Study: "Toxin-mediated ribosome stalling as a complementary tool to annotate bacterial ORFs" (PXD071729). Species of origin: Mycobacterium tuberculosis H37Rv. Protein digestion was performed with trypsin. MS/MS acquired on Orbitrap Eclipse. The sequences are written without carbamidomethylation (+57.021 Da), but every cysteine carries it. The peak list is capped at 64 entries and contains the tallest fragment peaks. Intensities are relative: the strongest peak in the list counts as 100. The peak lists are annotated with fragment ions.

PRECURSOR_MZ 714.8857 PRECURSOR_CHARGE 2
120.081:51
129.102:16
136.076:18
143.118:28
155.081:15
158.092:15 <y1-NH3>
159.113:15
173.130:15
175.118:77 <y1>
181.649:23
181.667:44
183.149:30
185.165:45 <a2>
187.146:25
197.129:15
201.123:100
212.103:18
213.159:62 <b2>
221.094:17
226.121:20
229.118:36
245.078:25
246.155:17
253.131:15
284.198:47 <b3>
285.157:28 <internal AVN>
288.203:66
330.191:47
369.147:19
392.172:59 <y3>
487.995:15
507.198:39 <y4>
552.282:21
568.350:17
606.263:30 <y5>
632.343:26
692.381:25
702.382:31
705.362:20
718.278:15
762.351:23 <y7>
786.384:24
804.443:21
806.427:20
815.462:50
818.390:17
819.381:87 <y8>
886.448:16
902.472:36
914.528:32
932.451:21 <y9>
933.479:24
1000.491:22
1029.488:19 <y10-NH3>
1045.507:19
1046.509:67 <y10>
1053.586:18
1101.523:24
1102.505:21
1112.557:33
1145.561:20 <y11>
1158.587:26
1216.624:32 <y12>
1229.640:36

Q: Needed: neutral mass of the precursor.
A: The value is 1427.757 Da, the product of (m/z − 1.00728) and 2.

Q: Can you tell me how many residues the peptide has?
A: A total of 14 residues.

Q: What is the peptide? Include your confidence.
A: VLAVNLGGVVN(+0.98)GCR [0.99]

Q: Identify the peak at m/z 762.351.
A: At m/z 762.351: y7, corresponding to the last 7 residues (GVVNGCR), charge 1+.